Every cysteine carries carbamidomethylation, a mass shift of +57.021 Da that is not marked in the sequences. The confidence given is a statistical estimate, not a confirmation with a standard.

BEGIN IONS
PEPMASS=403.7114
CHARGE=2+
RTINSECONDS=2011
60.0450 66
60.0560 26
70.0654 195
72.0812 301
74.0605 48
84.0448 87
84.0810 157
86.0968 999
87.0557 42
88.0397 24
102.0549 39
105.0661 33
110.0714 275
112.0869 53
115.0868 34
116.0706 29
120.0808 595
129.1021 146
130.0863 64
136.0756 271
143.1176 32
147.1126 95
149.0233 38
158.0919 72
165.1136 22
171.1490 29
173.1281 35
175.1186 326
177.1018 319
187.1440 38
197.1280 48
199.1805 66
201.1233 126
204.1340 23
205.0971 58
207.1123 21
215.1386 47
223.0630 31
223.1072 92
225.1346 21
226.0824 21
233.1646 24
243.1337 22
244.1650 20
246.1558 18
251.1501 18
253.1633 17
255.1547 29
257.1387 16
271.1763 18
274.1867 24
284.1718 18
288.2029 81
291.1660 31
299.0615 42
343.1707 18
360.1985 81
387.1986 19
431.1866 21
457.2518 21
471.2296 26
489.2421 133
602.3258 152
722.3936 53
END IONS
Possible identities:
1) GFLENAR	99%
Mods: none
Elemental formula: C35H55N11O11
Monoisotopic mass: 805.4083 Da
Precursor mass error: -0.0 ppm
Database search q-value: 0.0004
Order not fixed by the main ion series: G1-F2
Explained peaks: Imm-E-H2O at 84.0448, Imm-L/I at 86.0968, Imm-N at 87.0557, Imm-E at 102.0549, Imm-R-NH3 at 112.0869, Imm-F at 120.0808, y1-NH3 at 158.0919, y1 at 175.1186, a2 at 177.1018, b2 at 205.0971, internal LE-CO at 215.1386, internal LE at 243.1337, y2 at 246.1558, y3-NH3 at 343.1707, y3 at 360.1985, y4-H2O at 471.2296, y4 at 489.2421, y5 at 602.3258

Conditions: Sample origin: Schistosoma mansoni. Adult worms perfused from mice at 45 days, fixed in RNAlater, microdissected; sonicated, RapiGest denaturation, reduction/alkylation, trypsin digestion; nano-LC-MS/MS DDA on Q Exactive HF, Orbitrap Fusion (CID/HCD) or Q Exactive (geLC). Enzyme: trypsin.